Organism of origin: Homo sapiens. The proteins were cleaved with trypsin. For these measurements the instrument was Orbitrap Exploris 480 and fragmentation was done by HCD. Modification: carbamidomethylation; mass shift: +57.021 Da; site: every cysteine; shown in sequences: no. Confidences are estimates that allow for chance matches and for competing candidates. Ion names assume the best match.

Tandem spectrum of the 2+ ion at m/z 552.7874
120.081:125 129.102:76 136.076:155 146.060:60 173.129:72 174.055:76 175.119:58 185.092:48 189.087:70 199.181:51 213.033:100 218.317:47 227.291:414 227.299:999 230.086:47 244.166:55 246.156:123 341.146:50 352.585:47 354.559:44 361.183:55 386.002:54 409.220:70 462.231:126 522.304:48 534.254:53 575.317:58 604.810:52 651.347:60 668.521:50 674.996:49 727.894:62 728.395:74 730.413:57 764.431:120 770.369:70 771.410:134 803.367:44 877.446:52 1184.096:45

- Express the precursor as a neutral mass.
  1103.560 Da, which is the difference m/z − 1.00728 multiplied by 2.

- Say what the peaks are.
  immonium Y: 136.076
y(6): 764.431
y(3): 409.220
y(5): 651.347
y(1): 175.119
b(3): 341.146
y(4): 522.304
a(2): 185.092

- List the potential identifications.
  DPQLEIAYR (0.98)

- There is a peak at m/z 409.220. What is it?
  The signal at m/z 409.220 corresponds to y(3), namely the last 3 residues (AYR), charge 1+.

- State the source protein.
  SPARC-related modular calcium-binding protein 2 (SMOC2, Q9H3U7), residues 73 to 81.

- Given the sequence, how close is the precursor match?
  Against the calculated m/z of 552.7878, the error is -0.8 ppm.